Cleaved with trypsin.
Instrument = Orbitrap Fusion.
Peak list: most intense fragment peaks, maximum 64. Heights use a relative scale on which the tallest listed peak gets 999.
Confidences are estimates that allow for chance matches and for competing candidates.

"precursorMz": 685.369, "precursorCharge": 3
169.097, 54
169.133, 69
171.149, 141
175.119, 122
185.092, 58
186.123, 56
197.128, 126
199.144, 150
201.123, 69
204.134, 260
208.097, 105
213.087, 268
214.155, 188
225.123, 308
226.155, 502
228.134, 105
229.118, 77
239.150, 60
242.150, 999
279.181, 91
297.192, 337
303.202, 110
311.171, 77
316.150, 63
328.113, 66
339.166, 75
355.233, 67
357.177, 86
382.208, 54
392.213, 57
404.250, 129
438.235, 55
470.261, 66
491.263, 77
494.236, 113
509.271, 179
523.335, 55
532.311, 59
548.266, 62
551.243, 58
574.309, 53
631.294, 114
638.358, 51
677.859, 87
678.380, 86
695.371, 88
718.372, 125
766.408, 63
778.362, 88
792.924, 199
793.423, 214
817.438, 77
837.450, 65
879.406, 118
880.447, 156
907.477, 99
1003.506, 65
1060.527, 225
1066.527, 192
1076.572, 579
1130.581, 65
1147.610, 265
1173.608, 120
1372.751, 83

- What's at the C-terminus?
  Lysine (K)

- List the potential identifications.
  IQIDPDPKAPVNAYQTVGK (99%)

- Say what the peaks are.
  204.134 y2; 303.202 y3; 404.250 y4; 532.311 y5; 695.371 y6; 766.408 y7; 880.447 y8; 1076.572 y10; 1147.610 y11; 574.309 y11 2+; 638.358 y12 2+; 1372.751 y13; 792.924 y15 2+; 242.150 b2; 355.233 b3; 470.261 b4; 186.123 y2-H2O; 1130.581 y11-NH3; 225.123 b2-NH3; 214.155 a2; 169.097 internal AP; 169.133 internal PV-CO; 185.092 internal DP-CO; 197.128 internal PV; 201.123 internal TV; 213.087 internal DP; 226.155 internal PK; 229.118 internal ID; 297.192 internal PKA; 311.171 internal PVN; 328.113 internal DPD; 357.177 internal QID; 382.208 internal APVN; 438.235 internal PDPK; 509.271 internal PDPKA; 793.423 y15 2+ M+1

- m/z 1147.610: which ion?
  It is y11 at m/z 1147.610: the last 11 residues (APVNAYQTVGK), charge 1+.

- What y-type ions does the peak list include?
  y2, y3, y4, y5, y6, y7, y8, y10, y11, y12, y13 and y15.

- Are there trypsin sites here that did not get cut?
  1: after K8.